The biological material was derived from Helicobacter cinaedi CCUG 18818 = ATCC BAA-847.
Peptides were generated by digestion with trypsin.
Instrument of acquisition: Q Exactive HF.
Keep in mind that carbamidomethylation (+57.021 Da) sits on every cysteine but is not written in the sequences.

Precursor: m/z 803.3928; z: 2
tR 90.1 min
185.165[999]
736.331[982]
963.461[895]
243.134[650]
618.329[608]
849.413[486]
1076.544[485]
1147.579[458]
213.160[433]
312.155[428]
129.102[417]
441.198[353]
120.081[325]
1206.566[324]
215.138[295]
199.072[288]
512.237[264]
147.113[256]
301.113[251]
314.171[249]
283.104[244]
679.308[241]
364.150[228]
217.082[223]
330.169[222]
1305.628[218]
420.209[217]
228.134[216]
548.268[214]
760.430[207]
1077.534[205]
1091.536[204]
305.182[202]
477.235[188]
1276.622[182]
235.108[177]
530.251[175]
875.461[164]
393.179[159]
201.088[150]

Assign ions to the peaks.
{"147.113": "y1", "305.182": "y3", "420.209": "y4", "548.268": "y5", "679.308": "y6", "736.331": "y7", "849.413": "y8", "963.461": "y9", "1076.544": "y10", "1147.579": "y11", "1276.622": "y12", "217.082": "b2", "330.169": "b3", "530.251": "b5", "129.102": "y1-H2O", "199.072": "b2-H2O", "312.155": "b3-H2O", "441.198": "b4-H2O", "512.237": "b5-H2O", "201.088": "internal-EA", "215.138": "internal-LE-CO", "228.134": "internal-LN", "243.134": "internal-LE", "314.171": "internal-LEA"}

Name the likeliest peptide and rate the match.
ESLEALNLGMQDSAK
Match probability: 0.99

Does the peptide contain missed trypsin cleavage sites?
None were missed.

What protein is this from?
Basal-body rod modification protein FlgD (flgD, A0AAI8MNT3), residues 101 to 115.

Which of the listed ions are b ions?
b2, b3 and b5.